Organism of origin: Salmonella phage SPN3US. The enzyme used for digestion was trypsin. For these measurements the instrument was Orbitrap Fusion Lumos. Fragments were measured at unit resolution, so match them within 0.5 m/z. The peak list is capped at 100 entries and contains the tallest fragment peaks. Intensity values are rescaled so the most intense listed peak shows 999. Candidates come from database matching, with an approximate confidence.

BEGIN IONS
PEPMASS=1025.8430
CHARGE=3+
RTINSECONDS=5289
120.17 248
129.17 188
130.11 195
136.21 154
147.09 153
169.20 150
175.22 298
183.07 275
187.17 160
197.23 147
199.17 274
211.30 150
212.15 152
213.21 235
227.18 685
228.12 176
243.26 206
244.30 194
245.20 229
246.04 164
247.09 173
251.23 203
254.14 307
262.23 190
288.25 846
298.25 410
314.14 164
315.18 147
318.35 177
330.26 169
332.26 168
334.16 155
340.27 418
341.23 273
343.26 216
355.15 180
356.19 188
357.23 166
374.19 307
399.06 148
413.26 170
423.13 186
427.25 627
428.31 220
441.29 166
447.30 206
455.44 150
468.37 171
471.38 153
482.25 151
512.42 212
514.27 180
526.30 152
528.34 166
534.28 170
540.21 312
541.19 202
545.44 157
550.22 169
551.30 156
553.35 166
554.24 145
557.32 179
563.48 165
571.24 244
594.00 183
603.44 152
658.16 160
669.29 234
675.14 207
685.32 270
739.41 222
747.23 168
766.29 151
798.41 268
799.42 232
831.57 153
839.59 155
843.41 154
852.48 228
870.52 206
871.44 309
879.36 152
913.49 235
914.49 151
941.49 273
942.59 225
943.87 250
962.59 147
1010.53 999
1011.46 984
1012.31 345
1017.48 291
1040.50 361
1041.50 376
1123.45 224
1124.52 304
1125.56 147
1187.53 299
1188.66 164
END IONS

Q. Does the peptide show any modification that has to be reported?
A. Yes. What should be reported: carbamidomethylation on C6 and oxidation on M11.

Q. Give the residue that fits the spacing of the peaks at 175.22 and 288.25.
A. It works out to 113.03, which fits leucine or isoleucine (L/I) (residue mass 113.08).

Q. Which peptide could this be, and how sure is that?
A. IHTSAC[Carbamidomethyl]TVAVM[Oxidation]PELPEAELPDINPADLR 99%

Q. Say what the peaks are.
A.
- y(1), 175.22
- y(2), 288.25
- y(5), 571.24
- y(6), 685.32
- y(7), 798.41
- y(8), 913.49
- y(9), 1010.53
- b(2), 251.23
- b(9), 941.49
- b(9)^2+, 471.38
- b(10), 1040.50
- b(11), 1187.53
- y(5)-18, 553.35
- b(3)-18, 334.16
- a(5), 482.25
- y(8) iso1, 914.49
- b(11) iso1, 1188.66